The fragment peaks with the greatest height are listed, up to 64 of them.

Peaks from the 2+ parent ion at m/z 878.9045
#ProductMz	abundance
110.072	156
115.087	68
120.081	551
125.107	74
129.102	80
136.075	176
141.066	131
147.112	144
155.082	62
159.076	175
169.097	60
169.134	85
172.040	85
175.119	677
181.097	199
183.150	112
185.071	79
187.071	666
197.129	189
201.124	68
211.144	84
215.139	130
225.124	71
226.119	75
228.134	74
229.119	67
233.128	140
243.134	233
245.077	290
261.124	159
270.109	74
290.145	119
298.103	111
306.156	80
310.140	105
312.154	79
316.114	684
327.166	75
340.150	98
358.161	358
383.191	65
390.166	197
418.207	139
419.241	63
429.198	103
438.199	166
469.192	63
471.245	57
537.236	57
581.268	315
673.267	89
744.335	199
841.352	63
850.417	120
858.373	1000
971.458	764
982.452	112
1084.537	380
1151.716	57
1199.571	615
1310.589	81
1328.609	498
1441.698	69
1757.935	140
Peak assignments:
858.373,y6
971.458,y7
316.114,b3
175.119,y1
187.071,b2
1199.571,y9
1328.609,y10
1084.537,y8
358.161,int(DEL)
581.268,y4
245.077,int(DE)
243.134,int(EL)
744.335,y5
136.075,imm. Y
159.076,a2
418.207,y3
215.139,int(EL-CO)
290.145,y2
298.103,b3-H2O
429.198,b4
340.150,int(DEL-H2O)
673.267,b6
1310.589,y10-H2O
228.134,int(IN)
225.124,int(EL-H2O)
1441.698,y11
201.124,int(DL-CO)
229.119,int(DL)
841.352,y6-NH3
471.245,int(LEDL)
Interpretation: ADELEDLINYYQDR - confident, 99%
Modified residues: none
Elemental formula: C76H113N19O29
Theoretical neutral mass: 1755.7952 Da
Share of listed intensity explained: 68%
Backbone bonds with an ion: 12 of 13
Measured neutral mass: 1755.794 Da

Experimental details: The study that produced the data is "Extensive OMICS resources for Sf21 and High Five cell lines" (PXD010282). The study's record names Spodoptera frugiperda and Trichoplusia ni. Conditions of this sample: strain: Sf21; material: cells; extract: tryptic peptides, high pH reversed-phase prefractionated; method: MaxQuant Andromeda peak list, HCD FTMS. The sample was digested using trypsin. Processing: isotope clusters collapsed and converted to charge 1; other peaks left as measured.